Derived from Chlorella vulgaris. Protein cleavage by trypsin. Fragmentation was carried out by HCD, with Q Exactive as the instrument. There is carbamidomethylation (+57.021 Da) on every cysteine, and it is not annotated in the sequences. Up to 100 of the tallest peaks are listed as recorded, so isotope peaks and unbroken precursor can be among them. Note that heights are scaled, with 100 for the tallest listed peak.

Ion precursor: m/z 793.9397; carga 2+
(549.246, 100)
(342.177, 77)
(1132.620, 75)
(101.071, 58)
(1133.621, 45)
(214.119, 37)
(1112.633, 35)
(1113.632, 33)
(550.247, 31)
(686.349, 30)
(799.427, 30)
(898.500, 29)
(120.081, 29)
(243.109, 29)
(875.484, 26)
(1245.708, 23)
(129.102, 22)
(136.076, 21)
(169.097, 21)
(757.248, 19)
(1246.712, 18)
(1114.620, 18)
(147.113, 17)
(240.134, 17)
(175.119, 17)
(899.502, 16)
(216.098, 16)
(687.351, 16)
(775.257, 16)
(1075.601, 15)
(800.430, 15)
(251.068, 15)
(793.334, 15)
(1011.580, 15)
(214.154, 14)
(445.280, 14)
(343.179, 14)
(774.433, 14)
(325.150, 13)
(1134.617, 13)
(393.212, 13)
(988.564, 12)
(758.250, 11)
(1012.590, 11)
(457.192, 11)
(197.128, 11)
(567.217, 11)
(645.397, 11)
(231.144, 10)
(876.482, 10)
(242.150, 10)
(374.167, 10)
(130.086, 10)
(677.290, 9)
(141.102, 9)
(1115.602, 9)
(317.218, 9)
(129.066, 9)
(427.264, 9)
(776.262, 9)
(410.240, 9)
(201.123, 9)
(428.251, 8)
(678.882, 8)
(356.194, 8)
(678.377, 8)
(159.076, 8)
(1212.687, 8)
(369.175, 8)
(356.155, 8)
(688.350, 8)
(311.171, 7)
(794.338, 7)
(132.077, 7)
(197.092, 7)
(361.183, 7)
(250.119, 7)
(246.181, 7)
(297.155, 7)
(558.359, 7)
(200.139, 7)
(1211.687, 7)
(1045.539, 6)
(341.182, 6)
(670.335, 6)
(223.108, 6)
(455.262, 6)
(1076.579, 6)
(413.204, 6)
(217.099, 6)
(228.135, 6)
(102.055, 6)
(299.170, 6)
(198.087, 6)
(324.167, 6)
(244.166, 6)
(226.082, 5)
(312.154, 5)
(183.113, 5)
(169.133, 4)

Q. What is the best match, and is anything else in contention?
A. VNQIGSLTESIQAVK
Est. probability: 99%
Close rivals: none

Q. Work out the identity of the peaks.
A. 101.07 -> immonium Q, 102.06 -> immonium E, 129.10 -> y1-H2O+, 130.09 -> y1-NH3+, 147.11 -> y1+, 197.09 -> b2-NH3+, 214.12 -> b2+, 246.18 -> y2+, 299.17 -> internal-QIG, 317.22 -> y3+, 324.17 -> b3-H2O+, 325.15 -> b3-NH3+, 342.18 -> b3+, 343.18 -> b3+ M+1, 356.19 -> internal-NQI, 427.26 -> y4-H2O+, 428.25 -> y4-NH3+, 445.28 -> y4+, 455.26 -> b4+, 558.36 -> y5+, 645.40 -> y6+, 678.38 -> y13-H2O++, 678.88 -> y13-H2O++ M+1, 774.43 -> y7+, 875.48 -> y8+, 876.48 -> y8+ M+1, 988.56 -> y9+, 1075.60 -> y10+, 1114.62 -> y11-H2O+, 1115.60 -> y11-NH3+, 1132.62 -> y11+, 1133.62 -> y11+ M+1, 1134.62 -> y11+ M+2, 1245.71 -> y12+, 1246.71 -> y12+ M+1

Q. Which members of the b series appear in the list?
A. b2, b3 and b4.

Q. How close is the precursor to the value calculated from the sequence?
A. Calculation gives m/z 793.9410, hence an error of -1.7 ppm.

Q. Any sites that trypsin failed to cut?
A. Count: 0.